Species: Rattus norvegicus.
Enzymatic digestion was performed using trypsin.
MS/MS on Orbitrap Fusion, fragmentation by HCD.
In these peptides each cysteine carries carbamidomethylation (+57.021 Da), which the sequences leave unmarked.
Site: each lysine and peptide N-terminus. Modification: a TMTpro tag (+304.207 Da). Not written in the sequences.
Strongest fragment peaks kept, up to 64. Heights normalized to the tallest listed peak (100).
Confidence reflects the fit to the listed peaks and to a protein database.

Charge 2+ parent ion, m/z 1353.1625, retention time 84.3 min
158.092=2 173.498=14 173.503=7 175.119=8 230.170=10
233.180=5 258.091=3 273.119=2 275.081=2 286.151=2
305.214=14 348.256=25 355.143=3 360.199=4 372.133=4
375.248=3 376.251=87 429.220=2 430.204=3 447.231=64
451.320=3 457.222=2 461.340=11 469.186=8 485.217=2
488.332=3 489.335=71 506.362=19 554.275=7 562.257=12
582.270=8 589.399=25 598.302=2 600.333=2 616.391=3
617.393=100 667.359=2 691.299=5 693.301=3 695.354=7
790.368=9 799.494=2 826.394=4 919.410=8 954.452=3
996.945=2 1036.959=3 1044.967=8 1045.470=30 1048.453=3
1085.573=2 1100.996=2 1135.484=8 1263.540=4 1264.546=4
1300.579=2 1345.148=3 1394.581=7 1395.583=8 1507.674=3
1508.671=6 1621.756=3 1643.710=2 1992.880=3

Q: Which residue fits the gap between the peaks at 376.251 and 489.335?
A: That is a gap of 113.084, so it matches leucine or isoleucine (L/I) (residue mass 113.084).

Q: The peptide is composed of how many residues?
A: 22 residues.

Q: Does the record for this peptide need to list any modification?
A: No, there is none to report.

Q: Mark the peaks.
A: y_1+ +R = 175.119, y_4+ +GGA = 360.199, y_5+ +S = 447.231, y_6+ +D = 562.257, y_7+ +E = 691.299, y_8+ +V = 790.368, y_9+ +E = 919.410, y_10+ +E = 1048.453, y_11+ +S = 1135.484, y_12+ +Q = 1263.540, y_13+ +M = 1394.581, y_14+ +L = 1507.674, y_19++ = 1044.967, b_1+ +A = 376.251, b_2+ +L = 489.335, b_3+ +Q = 617.393, b_7+ = 1085.573, y_1-NH3+ = 158.092, y_3-NH3+ = 286.151, y_5-H2O+ = 429.220, y_5-NH3+ = 430.204, a_1+ = 348.256, a_2+ = 461.340, a_3+ = 589.399, int. PC = 258.091, int. SGGA = 273.119, int. CN = 275.081, int. PPC = 355.143, int. PCN = 372.133, int. PPCN = 469.186, int. PCNL = 485.217, int. PPCNL = 582.270, int. PCNLL = 598.302, int. PPCNLL = 695.354, whole tag = 305.214, y_12+ 13C = 1264.546, y_13+ 13C = 1395.583

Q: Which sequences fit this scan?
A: ALQPPCNLLMQSEEVEDSGGAR
Confidence: 99%

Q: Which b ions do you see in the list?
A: b1, b2, b3 and b7.

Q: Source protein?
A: Long-chain-fatty-acid--CoA ligase 6 (Acsl6, P33124), residues 50 to 71.

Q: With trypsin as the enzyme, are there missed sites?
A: It has none.

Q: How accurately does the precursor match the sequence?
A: The calculated value is m/z 1353.1633, and the resulting error is -0.6 ppm.